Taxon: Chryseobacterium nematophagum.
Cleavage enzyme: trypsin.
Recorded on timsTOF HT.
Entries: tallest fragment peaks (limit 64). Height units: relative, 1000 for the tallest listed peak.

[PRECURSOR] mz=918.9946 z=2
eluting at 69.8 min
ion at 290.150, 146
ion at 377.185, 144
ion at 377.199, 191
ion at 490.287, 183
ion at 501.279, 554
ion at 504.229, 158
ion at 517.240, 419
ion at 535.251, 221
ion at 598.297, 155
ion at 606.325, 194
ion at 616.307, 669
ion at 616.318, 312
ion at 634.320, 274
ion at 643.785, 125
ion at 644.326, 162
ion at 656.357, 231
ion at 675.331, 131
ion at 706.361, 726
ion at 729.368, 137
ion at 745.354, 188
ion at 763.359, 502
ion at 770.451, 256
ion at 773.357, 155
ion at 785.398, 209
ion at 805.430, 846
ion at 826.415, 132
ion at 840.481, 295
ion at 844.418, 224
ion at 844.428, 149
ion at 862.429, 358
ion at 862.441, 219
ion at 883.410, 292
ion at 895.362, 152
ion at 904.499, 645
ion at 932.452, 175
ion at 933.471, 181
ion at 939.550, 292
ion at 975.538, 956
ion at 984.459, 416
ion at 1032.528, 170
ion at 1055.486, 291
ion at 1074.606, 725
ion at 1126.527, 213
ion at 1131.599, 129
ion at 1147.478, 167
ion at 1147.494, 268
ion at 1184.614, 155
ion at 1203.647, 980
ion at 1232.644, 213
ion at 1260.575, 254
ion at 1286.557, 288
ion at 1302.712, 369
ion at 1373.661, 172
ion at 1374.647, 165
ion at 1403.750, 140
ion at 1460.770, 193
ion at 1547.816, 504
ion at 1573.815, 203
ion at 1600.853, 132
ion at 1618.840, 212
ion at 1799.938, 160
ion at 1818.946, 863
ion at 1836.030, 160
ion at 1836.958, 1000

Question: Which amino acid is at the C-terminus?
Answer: Lysine [K].

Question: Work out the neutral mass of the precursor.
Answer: Neutral mass: 1835.975 Da; formula: (m/z − 1.00728) × 2.

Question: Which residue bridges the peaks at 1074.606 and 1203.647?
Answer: Measured gap 129.041 versus residue mass 129.043: a match to glutamate (E).

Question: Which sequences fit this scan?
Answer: AFASGTVEVAVVSEIETK
Confidence: 99%

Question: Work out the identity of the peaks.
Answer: 290.150 b3 | 377.185 b4 | 377.199 y3 | 490.287 y4 | 517.240 b6-H2O | 535.251 b6 | 606.325 a7 | 616.307 b7-H2O | 634.320 b7 | 706.361 y6 | 745.354 b8-H2O | 763.359 b8 | 805.430 y7 | 844.418 b9-H2O | 862.429 b9 | 904.499 y8 | 933.471 b10 | 975.538 y9 | 1032.528 b11 | 1074.606 y10 | 1131.599 b12 | 1203.647 y11 | 1302.712 y12 | 1403.750 y13 | 1460.770 b15 | 1547.816 y15 | 1600.853 y16-H2O | 1618.840 y16 | 1836.958 precursor

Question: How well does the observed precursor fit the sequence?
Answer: That is an error of +12.5 ppm, since the calculated m/z is 918.9831.

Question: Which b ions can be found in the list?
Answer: b3, b4, b6, b7, b8, b9, b10, b11, b12 and b15.